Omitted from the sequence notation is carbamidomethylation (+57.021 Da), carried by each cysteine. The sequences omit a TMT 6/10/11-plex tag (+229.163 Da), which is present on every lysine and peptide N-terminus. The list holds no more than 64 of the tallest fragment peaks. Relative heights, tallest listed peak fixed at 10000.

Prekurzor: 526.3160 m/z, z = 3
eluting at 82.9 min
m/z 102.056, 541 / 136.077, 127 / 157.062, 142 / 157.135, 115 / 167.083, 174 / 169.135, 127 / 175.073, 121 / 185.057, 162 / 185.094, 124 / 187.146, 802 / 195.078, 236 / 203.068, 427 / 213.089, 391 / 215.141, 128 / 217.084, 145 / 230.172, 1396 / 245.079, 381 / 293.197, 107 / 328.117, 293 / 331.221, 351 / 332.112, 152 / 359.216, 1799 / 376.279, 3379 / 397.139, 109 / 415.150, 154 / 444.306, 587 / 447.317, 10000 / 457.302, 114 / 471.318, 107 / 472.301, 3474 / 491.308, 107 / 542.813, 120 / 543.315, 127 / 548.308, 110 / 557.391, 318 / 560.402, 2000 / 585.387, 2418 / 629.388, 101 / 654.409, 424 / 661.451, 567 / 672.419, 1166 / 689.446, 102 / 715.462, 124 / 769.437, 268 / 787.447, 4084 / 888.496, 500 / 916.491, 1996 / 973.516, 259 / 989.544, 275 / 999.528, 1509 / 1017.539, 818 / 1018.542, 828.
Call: EIISDETIAK, very high, 99%
Modifications: only the fixed ones
Monoisotopic mass: 1575.9125 Da
Backbone bonds with an ion: 9 of 9
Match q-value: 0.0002
Residues whose order the peaks leave open: none
Fragment ions:
immonium E 102.056
internal-SD-CO 175.073
internal-SD-H2O 185.057
internal-TI-CO 187.146
internal-SD 203.068
internal-TI 215.141
internal-DE-CO 217.084
whole tag 230.172
internal-DE 245.079
a1 331.221
internal-SDE 332.112
b1 359.216
y1 376.279
a2 444.306
y2 447.317
b2 472.301
a3 557.391
y3 560.402
b3 585.387
b4-H2O 654.409
y4 661.451
b4 672.419
b5-H2O 769.437
b5 787.447
y6-NH3 888.496
b6 916.491
a7 989.544
b7-H2O 999.528
b7 1017.539
b7 13C 1018.542

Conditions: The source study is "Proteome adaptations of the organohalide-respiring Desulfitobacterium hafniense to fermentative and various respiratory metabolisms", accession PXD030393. The material is from Desulfitobacterium hafniense DCB-2. Recorded for this sample: strain: DCB-2; material: cells; extract: OFF-Gel peptide fraction; fraction: 01. Peptides were generated by digestion with trypsin. Acquired on Orbitrap Fusion Lumos with HCD.